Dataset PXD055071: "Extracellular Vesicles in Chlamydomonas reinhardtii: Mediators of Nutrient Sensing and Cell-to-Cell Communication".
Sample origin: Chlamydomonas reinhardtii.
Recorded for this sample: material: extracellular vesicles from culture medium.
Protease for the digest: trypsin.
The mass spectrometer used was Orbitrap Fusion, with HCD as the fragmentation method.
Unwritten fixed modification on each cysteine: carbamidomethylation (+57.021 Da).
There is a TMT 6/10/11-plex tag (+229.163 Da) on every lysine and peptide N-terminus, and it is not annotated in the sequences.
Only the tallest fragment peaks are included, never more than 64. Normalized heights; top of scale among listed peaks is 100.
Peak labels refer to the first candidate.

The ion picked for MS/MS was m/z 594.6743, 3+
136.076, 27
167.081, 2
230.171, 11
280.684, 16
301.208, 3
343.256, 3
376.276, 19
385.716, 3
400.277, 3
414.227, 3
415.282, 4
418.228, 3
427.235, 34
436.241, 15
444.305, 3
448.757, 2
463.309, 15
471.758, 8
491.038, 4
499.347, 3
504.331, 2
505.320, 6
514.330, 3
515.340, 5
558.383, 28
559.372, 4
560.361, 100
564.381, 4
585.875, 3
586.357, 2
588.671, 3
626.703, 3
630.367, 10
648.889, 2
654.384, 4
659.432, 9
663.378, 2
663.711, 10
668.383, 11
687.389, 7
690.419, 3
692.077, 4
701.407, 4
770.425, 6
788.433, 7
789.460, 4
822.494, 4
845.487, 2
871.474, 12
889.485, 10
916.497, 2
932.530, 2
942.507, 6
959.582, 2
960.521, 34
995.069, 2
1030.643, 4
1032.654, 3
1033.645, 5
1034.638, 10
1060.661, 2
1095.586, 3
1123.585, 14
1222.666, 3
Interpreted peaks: Imm-Y 136.08, whole tag 230.17, y3²⁺ 280.68, y1 376.28, b2 444.31, y2 463.31, b3 515.34, y3 560.36, precursor-H2O³⁺ 588.67, b4 630.37, y4 659.43, b5 687.39, b6-H2O 770.43, b6 788.43, y5 822.49, b7-H2O 871.47, b7 889.49, a8 932.53, b8-H2O 942.51, b8 960.52, a9 1095.59, b9 1123.59
First choice: TLADGTTAYVPSK, 0.99
Modified residues: only the fixed ones; Observed mass: 1781.001 Da; Termini: one end was not made by the enzyme